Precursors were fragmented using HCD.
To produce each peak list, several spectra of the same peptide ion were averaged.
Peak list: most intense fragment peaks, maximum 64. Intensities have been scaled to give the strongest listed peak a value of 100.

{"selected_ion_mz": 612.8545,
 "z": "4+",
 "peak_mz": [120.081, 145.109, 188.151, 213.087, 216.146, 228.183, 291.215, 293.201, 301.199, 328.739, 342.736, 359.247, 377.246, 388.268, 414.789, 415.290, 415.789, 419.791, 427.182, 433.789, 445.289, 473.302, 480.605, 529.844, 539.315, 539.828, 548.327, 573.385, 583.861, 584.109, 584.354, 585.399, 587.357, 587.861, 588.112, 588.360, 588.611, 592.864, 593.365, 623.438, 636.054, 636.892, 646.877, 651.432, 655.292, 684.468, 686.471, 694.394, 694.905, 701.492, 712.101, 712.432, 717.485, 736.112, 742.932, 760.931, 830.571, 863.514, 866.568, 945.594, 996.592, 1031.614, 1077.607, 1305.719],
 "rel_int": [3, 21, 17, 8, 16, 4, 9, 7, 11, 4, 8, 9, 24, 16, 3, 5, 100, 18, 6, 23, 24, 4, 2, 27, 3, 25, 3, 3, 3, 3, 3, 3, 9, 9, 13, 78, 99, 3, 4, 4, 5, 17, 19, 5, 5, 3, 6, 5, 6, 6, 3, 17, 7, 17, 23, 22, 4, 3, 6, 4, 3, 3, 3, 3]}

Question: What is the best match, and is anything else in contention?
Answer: {"[iTRAQ4plex]-APK[iTRAQ4plex]VS[Phospho]LPDVDLDLK[iTRAQ4plex]GPK[iTRAQ4plex]": 0.99}

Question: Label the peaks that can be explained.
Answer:
m/z 415.789: y5++
m/z 588.611: p-H3PO4++++ iso1
m/z 588.360: p-H3PO4++++
m/z 529.844: y7++
m/z 539.828: b8-H3PO4++
m/z 377.246: b5-H3PO4++
m/z 445.289: y3
m/z 433.789: b6-H3PO4++
m/z 742.932: y11++
m/z 760.931: b12-H3PO4++
m/z 145.109: tag ion
m/z 646.877: b10-H3PO4++
m/z 188.151: a1
m/z 636.892: y9++
m/z 216.146: b1
m/z 388.268: y2
m/z 359.247: y4++
m/z 587.861: y8++ iso1
m/z 291.215: y1
m/z 587.357: y8++
m/z 342.736: b4++
m/z 213.087: internal PD
m/z 717.485: y4
m/z 293.201: b3++
m/z 427.182: internal PDVD
m/z 866.568: b6-H3PO4
m/z 655.292: internal PDVDLD
m/z 830.571: y5
m/z 473.302: y6++
m/z 945.594: y6
m/z 684.468: b4
m/z 585.399: b3